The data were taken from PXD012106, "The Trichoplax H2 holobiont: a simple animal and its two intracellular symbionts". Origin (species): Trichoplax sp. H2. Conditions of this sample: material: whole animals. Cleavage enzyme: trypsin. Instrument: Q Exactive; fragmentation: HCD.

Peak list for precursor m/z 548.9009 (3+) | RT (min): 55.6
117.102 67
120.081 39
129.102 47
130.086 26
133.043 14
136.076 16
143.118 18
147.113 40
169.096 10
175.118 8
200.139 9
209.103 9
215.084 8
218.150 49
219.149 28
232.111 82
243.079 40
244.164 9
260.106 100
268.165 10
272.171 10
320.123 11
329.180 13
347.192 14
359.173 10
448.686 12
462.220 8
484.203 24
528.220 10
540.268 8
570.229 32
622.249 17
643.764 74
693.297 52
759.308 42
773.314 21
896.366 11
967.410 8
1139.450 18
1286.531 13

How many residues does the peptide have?
It has 14 residues.

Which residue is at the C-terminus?
Lysine, K.

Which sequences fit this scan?
VC(+57.02)VFGDAHHC(+57.02)DEAK (firm)

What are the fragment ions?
{"b2": 260.106, "a2": 232.111, "y11^2": 643.764, "y12^2": 693.297, "y2": 218.150, "y1-H2O": 129.102, "y6": 759.308, "y1": 147.113, "Imm-F": 120.081, "y10^2": 570.229, "y1-NH3": 130.086, "y8^2": 484.203, "y13^2": 773.314, "y10": 1139.450, "y5": 622.249, "y3": 347.192, "Imm-C(cam)": 133.043, "y3-H2O": 329.180, "y11": 1286.531, "y7^2": 448.686, "FGD internal": 320.123, "y7": 896.366, "b3": 359.173, "AH internal": 209.103, "y2-H2O": 200.139, "y8": 967.410, "y4": 462.220}

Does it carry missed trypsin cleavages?
Count: 0.

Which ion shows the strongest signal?
The peak at m/z 260.106 comes from b2, that is, the first 2 residues (VC), charge 1+.